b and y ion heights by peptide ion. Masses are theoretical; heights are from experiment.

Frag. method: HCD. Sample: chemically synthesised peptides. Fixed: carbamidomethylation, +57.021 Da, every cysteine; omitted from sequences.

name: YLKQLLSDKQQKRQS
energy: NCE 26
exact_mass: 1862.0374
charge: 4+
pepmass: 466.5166
mass: [106.050,234.108,259.656,267.158,277.155,301.510,323.700,339.853,368.863,380.242,387.714,390.210,405.250,406.558,423.758,444.253,451.762,481.271,486.939,509.275,518.305,529.637,533.308,543.986,552.791,567.332,586.672,609.333,646.392,665.875,729.905,759.476,774.422,961.535]
intensity: [10,4,1,11,46,25,47,5,68,40,6,18,18,58,7,17,108,32,9,95,19,342,74,3,999,180,3,178,145,32,38,5,8,2]
label: ["y1","y2","y4^2","b4^2","b2","y7^3","b5^2","y8^3","y9^3","b6^2","y6^2","y3","b3","y10^3","b7^2","y11^3","y7^2","b8^2","y12^3","y8^2","y4","y13^3","b4","b13^3","y9^2","y14^3","b14^3","y10^2","b5","y11^2","y12^2","b6","y6","b8"]

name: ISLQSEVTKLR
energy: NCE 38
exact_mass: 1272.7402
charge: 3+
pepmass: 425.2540
mass: [175.119,201.123,208.653,259.176,288.203,308.711,373.232,416.298,416.748,480.777,517.346,537.319,580.835,616.414,745.457,832.489,960.547]
intensity: [325,351,4,29,166,48,14,201,70,33,606,15,12,474,277,999,310]
label: ["y1","b2","y3^2","y4^2","y2","y5^2","y6^2","y3","y7^2","y8^2","y4","y9^2","y10^2","y5","y6","y7","y8"]

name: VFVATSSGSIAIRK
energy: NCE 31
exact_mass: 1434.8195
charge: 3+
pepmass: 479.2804
mass: [147.113,244.171,247.144,303.214,344.229,346.213,372.740,416.256,459.772,487.335,510.296,545.814,595.349,600.419,668.883,687.451,744.473,831.505,918.537,1019.584,1090.621]
intensity: [168,23,999,110,32,64,53,113,334,364,681,992,982,160,234,151,395,429,569,394,240]
label: ["y1","y4^2","b2","y2","y6^2","b3","y7^2","y8^2","y9^2","y4","y10^2","y11^2","y12^2","y5","y13^2","y6","y7","y8","y9","y10","y11"]

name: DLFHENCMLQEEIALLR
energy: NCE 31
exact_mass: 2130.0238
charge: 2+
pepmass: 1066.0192
mass: [175.119,472.324,513.246,843.493,878.429,916.362,951.964,971.552,1084.636,1215.677,1375.707,1489.750,1618.793]
intensity: [237,195,198,139,999,143,236,410,410,198,234,757,390]
label: ["y1","y4","b4","y7","y14^2","b7","y15^2","y8","y9","y10","y11","y12","y13"]

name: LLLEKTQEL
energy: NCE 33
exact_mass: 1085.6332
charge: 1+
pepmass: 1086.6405
mass: [132.102,227.175,340.259,389.203,469.302,490.251,597.397,618.346,698.445,747.388,826.503,860.472,955.546,973.556]
intensity: [37,999,497,55,532,46,289,743,860,277,328,205,440,75]
label: ["y1","b2","b3","y3","b4","y4","b5","y5","b6","y6","b7","y7","b8","y8"]

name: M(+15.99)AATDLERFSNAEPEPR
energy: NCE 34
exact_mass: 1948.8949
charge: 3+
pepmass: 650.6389
mass: [175.119,219.080,249.637,272.172,290.117,391.165,401.214,498.267,506.192,601.799,626.785,627.310,666.321,698.347,722.863,780.376,812.390,830.900,866.418,899.422,901.937,1046.490]
intensity: [120,446,63,999,179,20,14,646,6,97,9,57,83,65,376,232,59,557,592,76,208,64]
label: ["y1","b2","y4^2","y2","b3","b4","y3","y4","b5","y10^2","b11^2","y5","y11^2","y6","y12^2","y13^2","y7","y14^2","y15^2","y8","y16^2","y9"]

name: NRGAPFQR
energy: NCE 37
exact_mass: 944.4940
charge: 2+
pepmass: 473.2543
mass: [175.119,248.635,271.151,274.153,303.178,322.169,328.173,399.210,416.233,450.246,496.263,547.299,618.336,643.331,675.357,771.390]
intensity: [939,249,249,151,89,36,63,790,60,68,57,747,216,551,999,247]
label: ["y1","b5^2","b2","y4^2","y2","b6^2","b3","b4","y7^2","y3","b5","y4","y5","b6","y6","b7"]

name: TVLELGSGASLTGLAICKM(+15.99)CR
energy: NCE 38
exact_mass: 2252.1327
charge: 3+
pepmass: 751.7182
mass: [175.119,201.123,314.207,335.150,443.250,477.720,482.185,562.772,610.280,613.296,669.838,713.354,770.311,849.410,883.395,905.952,954.432,1067.516,1076.550,1124.537,1225.585,1338.669,1425.701]
intensity: [147,999,209,60,118,32,46,31,40,82,29,37,165,48,122,18,189,74,16,155,159,33,51]
label: ["y1","b2","b3","y2","b4","y7^2","y3","y9^2","y4","y10^2","y11^2","y12^2","y5","y16^2","y6","y17^2","y7","y8","y20^2","y9","y10","y11","y12"]